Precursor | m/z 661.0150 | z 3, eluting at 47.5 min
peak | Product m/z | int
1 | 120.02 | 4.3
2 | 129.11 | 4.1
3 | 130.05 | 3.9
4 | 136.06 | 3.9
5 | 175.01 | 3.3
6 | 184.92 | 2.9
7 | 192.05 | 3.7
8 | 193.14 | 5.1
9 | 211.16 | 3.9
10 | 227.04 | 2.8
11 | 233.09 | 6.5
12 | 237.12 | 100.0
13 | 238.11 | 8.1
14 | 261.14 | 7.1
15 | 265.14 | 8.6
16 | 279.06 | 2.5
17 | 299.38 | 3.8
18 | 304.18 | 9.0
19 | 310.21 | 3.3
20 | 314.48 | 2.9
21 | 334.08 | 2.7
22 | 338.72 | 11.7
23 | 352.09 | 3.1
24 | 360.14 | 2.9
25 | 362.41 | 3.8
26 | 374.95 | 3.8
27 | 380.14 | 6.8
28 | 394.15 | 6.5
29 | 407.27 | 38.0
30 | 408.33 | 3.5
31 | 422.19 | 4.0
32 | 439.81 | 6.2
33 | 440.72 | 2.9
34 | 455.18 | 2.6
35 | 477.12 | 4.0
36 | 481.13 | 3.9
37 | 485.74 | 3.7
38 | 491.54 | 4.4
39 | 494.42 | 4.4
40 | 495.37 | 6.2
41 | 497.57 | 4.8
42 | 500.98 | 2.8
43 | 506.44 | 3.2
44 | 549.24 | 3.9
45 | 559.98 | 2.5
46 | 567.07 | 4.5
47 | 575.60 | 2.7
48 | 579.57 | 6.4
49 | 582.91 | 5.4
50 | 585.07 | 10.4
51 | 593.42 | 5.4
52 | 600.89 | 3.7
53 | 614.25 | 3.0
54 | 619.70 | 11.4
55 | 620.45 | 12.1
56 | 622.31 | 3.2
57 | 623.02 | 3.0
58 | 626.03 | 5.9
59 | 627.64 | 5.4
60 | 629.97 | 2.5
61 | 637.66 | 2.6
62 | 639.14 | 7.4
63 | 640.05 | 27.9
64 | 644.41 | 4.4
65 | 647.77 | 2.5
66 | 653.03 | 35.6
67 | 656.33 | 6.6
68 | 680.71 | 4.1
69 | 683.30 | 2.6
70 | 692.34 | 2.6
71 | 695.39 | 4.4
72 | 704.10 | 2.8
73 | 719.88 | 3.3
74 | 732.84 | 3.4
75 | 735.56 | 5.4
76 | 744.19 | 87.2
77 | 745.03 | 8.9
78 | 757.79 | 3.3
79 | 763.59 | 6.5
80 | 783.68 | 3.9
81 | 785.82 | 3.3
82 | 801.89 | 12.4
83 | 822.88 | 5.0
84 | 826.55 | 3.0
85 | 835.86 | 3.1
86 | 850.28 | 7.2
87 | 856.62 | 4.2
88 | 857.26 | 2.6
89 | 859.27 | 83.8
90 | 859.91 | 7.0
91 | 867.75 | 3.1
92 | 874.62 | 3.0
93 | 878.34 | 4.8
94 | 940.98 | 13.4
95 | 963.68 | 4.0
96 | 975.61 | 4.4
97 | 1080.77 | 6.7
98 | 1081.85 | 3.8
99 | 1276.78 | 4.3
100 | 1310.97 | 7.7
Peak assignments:
407.27	y3+
506.44	y4+
619.70	y5+
338.72	y6++
1276.78	y11+
744.19	y13++
801.89	y14++
859.27	y15++
940.98	y16++
265.14	b2+
380.14	b3+
653.03	b11++
237.12	a2+
136.06	imm. Y
408.33	y3+ isotope
Best hit: TYDDPLTQKDKGLVPYK
Confidence in the match: 99%
Mods: none | Chemical formula: C90H141N21O29 | Monoisotopic mass: 1980.0204 Da | Mass error: +1.4 ppm | Intensity explained: 51% | Backbone bonds with an ion: 9 of 16 | From protein: Chaperone protein DnaK (dnaK, A9W6R7) | Organism: Methylorubrum extorquens | Residues the ladder does not order: P5-L6, T7-K11, P15-K17

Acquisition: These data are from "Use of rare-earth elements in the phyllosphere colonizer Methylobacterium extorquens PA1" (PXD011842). Sample organism: Methylorubrum extorquens PA1. Conditions of this sample: strain: PA1; material: bacterial cells. Digest: trypsin. MS instrument: Orbitrap Fusion | fragmentation: HCD. Fragment m/z values are accurate only to about 0.5.